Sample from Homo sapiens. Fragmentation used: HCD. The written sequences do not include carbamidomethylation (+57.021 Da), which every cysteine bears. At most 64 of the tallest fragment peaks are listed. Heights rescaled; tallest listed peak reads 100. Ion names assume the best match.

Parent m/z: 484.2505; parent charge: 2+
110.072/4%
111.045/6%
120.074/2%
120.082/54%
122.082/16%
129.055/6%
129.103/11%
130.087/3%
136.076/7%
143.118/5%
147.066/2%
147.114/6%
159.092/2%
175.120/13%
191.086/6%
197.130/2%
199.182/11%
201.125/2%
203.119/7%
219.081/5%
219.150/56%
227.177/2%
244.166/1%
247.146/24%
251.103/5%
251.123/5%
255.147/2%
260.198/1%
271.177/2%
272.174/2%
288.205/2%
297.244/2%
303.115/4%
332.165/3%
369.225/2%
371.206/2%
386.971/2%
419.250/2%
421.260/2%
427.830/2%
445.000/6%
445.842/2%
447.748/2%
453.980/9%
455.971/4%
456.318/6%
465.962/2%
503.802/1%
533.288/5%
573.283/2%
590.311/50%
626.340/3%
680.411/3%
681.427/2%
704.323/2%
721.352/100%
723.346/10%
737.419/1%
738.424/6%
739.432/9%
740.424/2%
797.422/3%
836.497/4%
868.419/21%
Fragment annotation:
175.120  y1 +R
288.205  y2 +L
419.250  y3 +M
533.288  y4 +N
590.311  y5 +G
721.352  y6 +M
868.419  y7 +F
247.146  b2 +VF
271.177  y2-NH3
573.283  y5-NH3
704.323  y6-NH3
219.150  a2
303.115  MGN internal
120.082  F immonium
Interpretation: VFMGNMLR (prob. 0.99)
Calculated monoisotopic mass: 966.4779 Da; Matched intensity: 61%; Bond coverage: 7 of 7; Observed mass: 966.486 Da; Order taken from the database: none